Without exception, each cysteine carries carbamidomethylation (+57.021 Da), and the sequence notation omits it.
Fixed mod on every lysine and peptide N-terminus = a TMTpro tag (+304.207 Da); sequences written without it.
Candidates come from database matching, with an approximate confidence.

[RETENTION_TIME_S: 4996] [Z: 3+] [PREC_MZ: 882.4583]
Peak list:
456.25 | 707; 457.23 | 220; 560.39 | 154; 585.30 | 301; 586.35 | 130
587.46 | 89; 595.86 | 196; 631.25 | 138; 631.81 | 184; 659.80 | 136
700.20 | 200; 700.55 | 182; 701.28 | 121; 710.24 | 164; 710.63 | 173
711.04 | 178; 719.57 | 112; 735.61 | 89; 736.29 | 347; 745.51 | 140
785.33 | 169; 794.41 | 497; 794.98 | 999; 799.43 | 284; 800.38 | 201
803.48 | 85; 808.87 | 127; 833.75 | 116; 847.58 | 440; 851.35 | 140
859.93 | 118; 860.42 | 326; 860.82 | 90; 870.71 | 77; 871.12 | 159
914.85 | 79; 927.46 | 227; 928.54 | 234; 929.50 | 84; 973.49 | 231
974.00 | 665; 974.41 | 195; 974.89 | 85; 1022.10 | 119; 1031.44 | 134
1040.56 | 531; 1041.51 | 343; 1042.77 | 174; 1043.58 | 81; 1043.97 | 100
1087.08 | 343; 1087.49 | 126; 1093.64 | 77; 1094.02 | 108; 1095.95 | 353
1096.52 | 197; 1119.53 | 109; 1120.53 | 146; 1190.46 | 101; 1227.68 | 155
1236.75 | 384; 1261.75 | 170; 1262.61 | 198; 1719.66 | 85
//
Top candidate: DEVNDLEAAGTSVIQVDEPALR (0.90)
Modifications: only the fixed ones
Molecular formula: C106[13C]7H186N28[15N]2O42
Theoretical neutral mass: 2644.3516 Da
Precursor error: +0.5 ppm
Explained intensity: 44%
Bond coverage: 10 of 21
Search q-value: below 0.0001
Protein: 5-methyltetrahydropteroyltriglutamate--homocysteine methyltransferase (metE, A0A291QLD3)
Residues: 598-619
Measured neutral mass: 2644.353 Da
Residues the ladder does not order: D1-E7, A9-G10, S12-V13, P19-R22
Peak assignments: 456.25 is y4; 457.23 is y4 M+1; 560.39 is b7²⁺; 585.30 is y5; 586.35 is y5 M+1; 631.25 is b9²⁺ or b3-NH3; 659.80 is b10²⁺; 700.20 is y6; 710.63 is b11²⁺; 794.41 is b13-H2O²⁺; 799.43 is y7; 803.48 is b13²⁺; 860.42 is b14²⁺; 914.85 is b15-H2O²⁺; 927.46 is y8; 974.00 is b16²⁺; 1022.10 is b17-H2O²⁺; 1031.44 is b17²⁺; 1040.56 is y9; 1041.51 is y9 M+1; 1095.95 is b18²⁺; 1119.53 is b7; 1190.46 is b8

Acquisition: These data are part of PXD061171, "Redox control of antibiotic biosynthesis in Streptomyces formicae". Organism(s): Streptomyces formicae. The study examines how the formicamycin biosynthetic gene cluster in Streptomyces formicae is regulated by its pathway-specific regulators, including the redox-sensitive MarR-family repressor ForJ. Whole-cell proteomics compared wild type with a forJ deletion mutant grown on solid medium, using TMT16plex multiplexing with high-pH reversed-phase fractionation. The sample: material: whole-cell biomass; medium: SFM agar; time: 5 days growth. The protease used was trypsin. For these measurements the instrument was Orbitrap Eclipse and fragmentation was done by CID. Low-resolution MS/MS; allow 0.5 m/z on fragment masses.